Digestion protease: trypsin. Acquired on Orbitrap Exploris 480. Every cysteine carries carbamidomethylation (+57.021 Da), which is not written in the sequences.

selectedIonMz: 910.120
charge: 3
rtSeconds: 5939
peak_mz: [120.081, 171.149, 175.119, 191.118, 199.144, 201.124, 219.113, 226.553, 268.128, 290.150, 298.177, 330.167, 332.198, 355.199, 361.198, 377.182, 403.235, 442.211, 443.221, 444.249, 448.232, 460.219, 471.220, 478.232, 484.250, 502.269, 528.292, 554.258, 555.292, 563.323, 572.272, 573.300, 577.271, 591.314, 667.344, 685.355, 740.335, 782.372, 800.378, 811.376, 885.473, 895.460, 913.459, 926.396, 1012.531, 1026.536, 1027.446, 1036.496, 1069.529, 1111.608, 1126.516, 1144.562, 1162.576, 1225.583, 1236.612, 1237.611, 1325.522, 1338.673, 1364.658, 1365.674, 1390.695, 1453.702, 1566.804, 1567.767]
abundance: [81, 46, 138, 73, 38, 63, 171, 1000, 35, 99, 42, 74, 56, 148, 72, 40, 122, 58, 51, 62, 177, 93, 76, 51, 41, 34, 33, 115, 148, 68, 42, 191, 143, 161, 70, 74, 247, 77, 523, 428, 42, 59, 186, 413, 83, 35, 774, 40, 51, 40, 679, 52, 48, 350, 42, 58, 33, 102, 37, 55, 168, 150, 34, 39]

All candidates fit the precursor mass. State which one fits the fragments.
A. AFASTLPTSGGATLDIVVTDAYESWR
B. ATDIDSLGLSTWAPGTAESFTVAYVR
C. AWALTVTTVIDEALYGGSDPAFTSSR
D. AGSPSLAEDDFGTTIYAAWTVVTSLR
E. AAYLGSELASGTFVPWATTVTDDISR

AFASTLPTSGGATLDIVVTDAYESWR, labeled A. Matched ions (b and y): 21 for A, 1 for B, 1 for C, 1 for D and 1 for E.

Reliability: almost certain
Ions assigned:
120.081 Imm-F
171.149 internal VV-CO
175.119 y1
191.118 a2
199.144 internal VV
201.124 internal VT
219.113 b2
290.150 b3
330.167 internal TLD
361.198 y2
377.182 b4
448.232 y3
460.219 b5-H2O
471.220 internal PTSGGA
478.232 b5
563.323 a6
573.300 b6-H2O
577.271 y4
591.314 b6
740.335 y5
811.376 y6
926.396 y7
1027.446 y8
1069.529 y20(2+)
1126.516 y9
1144.562 b13-H2O
1162.576 b13
1225.583 y10
1338.673 y11
1390.695 b15
1453.702 y12
1566.804 y13